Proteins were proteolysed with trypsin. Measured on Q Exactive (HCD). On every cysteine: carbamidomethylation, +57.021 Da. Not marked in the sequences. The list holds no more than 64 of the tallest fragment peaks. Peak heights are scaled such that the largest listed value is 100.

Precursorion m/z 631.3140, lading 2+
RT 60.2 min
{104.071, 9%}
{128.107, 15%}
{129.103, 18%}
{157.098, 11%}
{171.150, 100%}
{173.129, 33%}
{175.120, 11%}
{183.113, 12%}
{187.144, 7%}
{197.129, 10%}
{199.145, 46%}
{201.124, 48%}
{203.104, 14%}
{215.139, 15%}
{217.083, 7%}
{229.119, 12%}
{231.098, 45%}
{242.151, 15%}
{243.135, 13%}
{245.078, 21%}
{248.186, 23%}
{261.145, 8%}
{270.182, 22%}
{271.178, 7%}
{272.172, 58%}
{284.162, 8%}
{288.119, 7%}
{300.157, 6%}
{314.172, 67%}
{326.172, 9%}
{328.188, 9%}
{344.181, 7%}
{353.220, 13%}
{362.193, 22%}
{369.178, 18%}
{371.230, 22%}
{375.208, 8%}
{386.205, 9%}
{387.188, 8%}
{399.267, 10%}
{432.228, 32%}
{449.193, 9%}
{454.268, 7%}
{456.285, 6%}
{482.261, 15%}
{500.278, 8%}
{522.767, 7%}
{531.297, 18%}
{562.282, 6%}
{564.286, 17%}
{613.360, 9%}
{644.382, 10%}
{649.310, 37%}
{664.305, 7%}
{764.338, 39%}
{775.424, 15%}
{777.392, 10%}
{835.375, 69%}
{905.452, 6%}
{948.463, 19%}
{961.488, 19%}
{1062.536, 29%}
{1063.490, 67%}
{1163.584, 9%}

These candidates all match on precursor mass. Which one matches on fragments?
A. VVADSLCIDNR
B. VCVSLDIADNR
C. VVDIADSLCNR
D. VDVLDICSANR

Best fit: C
Compare the matched b and y ions: 4 for A, 1 for B, 10 for C and 4 for D.

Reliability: 99%
Fragment ions:
  171.150 a2
  175.120 y1
  199.145 b2
  300.157 internal DIA
  314.172 b3
  328.188 internal VDI
  387.188 internal IADS
  449.193 y3
  562.282 y4
  649.310 y5
  764.338 y6
  835.375 y7
  948.463 y8
  1063.490 y9
Likely co-fragmented peptide: VTTGEMLVGPMK, 2+, precursor 631.83. Ions: b2 201.124, y3 375.208, y4 432.228, y5 531.297, y6 644.382, y7 775.424, y9 961.488, y10 1062.536, y11 1163.584